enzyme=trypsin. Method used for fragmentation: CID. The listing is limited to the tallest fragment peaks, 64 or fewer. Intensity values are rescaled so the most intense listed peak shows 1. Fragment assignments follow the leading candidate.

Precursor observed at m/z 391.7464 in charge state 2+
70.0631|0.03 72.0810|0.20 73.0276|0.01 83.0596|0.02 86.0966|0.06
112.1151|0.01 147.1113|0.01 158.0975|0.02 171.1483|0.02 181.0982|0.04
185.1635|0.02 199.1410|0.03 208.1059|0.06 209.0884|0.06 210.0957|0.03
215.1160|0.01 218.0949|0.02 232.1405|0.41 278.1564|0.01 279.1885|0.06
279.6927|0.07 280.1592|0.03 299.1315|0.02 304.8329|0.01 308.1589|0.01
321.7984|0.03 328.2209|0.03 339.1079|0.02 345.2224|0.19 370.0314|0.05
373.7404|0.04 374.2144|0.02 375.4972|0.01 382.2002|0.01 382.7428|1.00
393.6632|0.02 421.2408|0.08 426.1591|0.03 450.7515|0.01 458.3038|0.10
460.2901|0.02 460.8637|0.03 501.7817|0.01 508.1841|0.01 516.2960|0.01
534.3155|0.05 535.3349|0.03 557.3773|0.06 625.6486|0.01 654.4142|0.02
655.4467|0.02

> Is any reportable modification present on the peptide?
Nope.

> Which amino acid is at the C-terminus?
Arginine, i.e. R.

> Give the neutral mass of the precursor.
Neutral mass: 781.478 Da; formula: (m/z − 1.00728) × 2.

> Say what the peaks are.
232.1405 [y2], 345.2224 [y3], 458.3038 [y4], 557.3773 [y5], 279.1885 [y5^2], 654.4142 [y6], 215.1160 [y2-17], 208.1059 [b2-18], 209.0884 [b2-17], 308.1589 [b3-17], 421.2408 [b4-17], 534.3155 [b5-17], 382.7428 [prec-18^2], 70.0631 [imm(P)], 72.0810 [imm(V)], 86.0966 [imm(L/I)]

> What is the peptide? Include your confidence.
  QPVLLGR - 90%

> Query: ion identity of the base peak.
The identity of the m/z 382.7428 peak is prec-18^2: the whole peptide after loss of water.